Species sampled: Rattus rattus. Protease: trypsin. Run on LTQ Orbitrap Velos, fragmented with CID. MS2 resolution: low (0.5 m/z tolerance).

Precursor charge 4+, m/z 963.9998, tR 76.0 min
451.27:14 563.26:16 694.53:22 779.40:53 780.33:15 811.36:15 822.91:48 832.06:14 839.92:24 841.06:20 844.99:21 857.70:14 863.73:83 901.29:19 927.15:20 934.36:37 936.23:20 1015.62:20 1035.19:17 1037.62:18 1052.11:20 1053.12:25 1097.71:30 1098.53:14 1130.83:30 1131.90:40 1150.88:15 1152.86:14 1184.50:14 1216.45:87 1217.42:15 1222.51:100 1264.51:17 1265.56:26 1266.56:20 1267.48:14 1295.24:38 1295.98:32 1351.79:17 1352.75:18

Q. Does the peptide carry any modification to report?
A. Reportable modification: yes; acetylation on the N-terminus, oxidation on M1, carbamidomethylation on C17, oxidation on M23, an iTRAQ 8-plex tag on K28 and an iTRAQ 8-plex tag on K29.

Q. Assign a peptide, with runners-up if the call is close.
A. (+42.01)-M(+15.99)NEEYDVIVLGTGLTEC(+57.02)ILSGIM(+15.99)SVNGK(+304.21)K(+304.21), 99%

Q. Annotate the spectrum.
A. y1 = 451.27, y7++ = 694.53, y9++ = 779.40, y12++ = 936.23, y15++ = 1130.83, y17++ = 1216.45, y17+++ = 811.36, y18+++ = 844.99, y19++ = 1295.24, y20++ = 1351.79, b10 = 1264.51

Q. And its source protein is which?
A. Rab GDP dissociation inhibitor beta (Gdi2, P50399, Rattus norvegicus), residues 1 to 29.

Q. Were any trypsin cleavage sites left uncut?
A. 1, after K28.

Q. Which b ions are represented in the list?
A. b10.